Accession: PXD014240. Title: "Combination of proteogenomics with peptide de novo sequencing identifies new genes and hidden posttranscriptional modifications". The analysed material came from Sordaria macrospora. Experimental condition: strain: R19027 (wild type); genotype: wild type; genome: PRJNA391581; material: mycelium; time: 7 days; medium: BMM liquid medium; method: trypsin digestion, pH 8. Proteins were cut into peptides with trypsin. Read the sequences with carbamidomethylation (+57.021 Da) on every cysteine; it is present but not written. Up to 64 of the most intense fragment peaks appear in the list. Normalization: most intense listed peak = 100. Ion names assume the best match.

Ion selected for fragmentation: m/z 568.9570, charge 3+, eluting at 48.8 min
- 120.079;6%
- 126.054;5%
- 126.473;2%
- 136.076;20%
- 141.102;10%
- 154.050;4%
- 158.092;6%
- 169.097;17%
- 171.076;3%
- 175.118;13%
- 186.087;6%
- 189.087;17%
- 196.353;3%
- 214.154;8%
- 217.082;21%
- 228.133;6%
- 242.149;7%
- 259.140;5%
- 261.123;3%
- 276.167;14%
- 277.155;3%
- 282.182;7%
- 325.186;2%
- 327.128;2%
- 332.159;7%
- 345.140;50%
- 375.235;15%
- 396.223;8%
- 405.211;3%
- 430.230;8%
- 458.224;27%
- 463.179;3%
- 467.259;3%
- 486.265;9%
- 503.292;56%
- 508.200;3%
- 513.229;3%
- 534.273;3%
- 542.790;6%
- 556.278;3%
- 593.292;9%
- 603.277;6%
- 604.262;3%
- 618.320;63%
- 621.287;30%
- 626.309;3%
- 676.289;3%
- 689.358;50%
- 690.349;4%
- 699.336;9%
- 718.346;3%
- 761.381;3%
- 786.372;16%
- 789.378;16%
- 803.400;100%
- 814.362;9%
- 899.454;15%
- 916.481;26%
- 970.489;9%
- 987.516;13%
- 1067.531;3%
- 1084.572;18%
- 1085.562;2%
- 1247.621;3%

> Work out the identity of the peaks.
175.118 is y1 +R, 276.167 is y2 +T, 375.235 is y3 +V, 503.292 is y4 +Q, 618.320 is y5 +D, 689.358 is y6 +A, 803.400 is y7 +N, 916.481 is y8 +L, 987.516 is y9 +A, 1084.572 is y10 +P, 542.790 is y10++, 217.082 is b2 +SE, 345.140 is b3 +Q, 458.224 is b4 +I, 621.287 is b5 +Y, 718.346 is b6 +P, 789.378 is b7 +A, 158.092 is y1-NH3, 259.140 is y2-NH3, 486.265 is y4-NH3, 786.372 is y7-NH3, 899.454 is y8-NH3, 970.489 is y9-NH3, 534.273 is y10-NH3++, 327.128 is b3-H2O, 603.277 is b5-H2O, 604.262 is b5-NH3, 189.087 is a2, 430.230 is a4, 593.292 is a5, 690.349 is a6, 761.381 is a7, 141.102 is int PA-CO, 169.097 is int PA, 186.087 is int NA, 214.154 is int QI-CO, 228.133 is int LN, 242.149 is int QI, 261.123 is int YP, 277.155 is int IY, 282.182 is int PAL, 332.159 is int YPA, 396.223 is int PALN, 405.211 is int QIY, 467.259 is int PALNA, 136.076 is immonium Y

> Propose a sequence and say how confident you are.
SEQIYPALNADQVTR
Estimated probability: 0.99

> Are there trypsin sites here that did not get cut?
None.

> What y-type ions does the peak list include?
y1, y2, y3, y4, y5, y6, y7, y8, y9 and y10.